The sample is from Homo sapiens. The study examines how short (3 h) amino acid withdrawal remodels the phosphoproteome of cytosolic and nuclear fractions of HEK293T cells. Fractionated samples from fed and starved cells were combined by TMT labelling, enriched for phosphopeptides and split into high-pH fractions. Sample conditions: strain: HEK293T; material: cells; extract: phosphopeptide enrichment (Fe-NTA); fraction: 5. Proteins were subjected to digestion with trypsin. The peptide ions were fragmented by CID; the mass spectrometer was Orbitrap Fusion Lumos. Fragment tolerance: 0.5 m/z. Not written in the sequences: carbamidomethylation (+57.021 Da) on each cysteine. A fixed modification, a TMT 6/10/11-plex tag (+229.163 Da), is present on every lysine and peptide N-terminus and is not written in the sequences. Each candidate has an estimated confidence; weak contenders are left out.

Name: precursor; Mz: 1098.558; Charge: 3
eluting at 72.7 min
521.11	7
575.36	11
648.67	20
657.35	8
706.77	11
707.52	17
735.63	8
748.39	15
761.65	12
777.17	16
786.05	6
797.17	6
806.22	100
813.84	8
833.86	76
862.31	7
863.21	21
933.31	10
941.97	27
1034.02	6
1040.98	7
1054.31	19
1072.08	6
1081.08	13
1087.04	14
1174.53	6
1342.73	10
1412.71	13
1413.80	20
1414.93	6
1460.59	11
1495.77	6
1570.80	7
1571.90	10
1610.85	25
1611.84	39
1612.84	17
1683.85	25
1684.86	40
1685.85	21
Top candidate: QEGPATQVDSAVGTLPATS[Phospho]PQSTSVQAK
How sure: 70%
Other possibilities: QEGPATQVDSAVGTLPAT[Phospho]SPQSTSVQAK (10%); QEGPATQVDSAVGTLPATSPQS[Phospho]TSVQAK (5%)
Source protein: Isoform 6 of Treacle protein (TCOF1, Q13428-6)
Species: Homo sapiens
Precursor neutral mass: 3292.652 Da
Marked peaks (best match): 575.36 y3, 735.63 b13++, 761.65 y5, 777.17 b14-H2O++, 786.05 b14++, 806.22 y13++, 813.84 y14-H3PO4++, 833.86 b15-H2O++, 862.31 y14++, 941.97 y16++ or y17-H3PO4++, 1412.71 b12, 1495.77 y12-H2O, 1570.80 b14, 1610.85 y13, 1683.85 b15